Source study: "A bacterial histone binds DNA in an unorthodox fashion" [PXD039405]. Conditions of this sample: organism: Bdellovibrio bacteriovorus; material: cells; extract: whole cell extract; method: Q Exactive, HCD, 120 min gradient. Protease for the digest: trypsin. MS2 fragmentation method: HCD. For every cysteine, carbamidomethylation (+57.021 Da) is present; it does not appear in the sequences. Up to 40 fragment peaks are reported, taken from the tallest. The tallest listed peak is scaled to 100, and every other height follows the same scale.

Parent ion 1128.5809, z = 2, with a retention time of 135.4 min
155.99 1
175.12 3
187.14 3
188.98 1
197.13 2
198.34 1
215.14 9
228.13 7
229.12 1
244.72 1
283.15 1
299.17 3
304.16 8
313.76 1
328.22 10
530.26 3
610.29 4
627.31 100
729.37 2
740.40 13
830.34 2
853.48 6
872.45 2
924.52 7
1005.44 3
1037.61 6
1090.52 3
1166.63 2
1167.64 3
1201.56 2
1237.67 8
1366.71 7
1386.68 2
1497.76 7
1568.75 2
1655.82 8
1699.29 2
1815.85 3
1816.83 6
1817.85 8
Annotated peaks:
* 175.12 = y1 +R
* 304.16 = y2 +E
* 530.26 = y4 +PE
* 627.31 = y5 +P
* 740.40 = y6 +L
* 853.48 = y7 +L
* 924.52 = y8 +A
* 1037.61 = y9 +I
* 1166.63 = y10 +E
* 1237.67 = y11 +A
* 1366.71 = y12 +E
* 1497.76 = y13 +M
* 1655.82 = y15 +SA
* 1815.85 = y16 +C
* 215.14 = b2 +TI
* 328.22 = b3 +L
* 1090.52 = b10
* 610.29 = y5-NH3
* 197.13 = b2-H2O
* 872.45 = b8-H2O
* 1201.56 = b11-H2O
* 187.14 = a2
* 1167.64 = y10 isotope
Best match: TILICSAMEAEIALLPPEER
Conf.: 99%
Molecular formula: C98H166N24O32S2; Calculated monoisotopic mass: 2255.1541 Da; Mass error: -3.1 ppm; Intensity explained: 82%; Bond coverage: 16 of 19; Organism: Bdellovibrio bacteriovorus; Neutral mass: 2255.147 Da; Order not shown by the fragments: T1-I2, S6-A7, P17-E18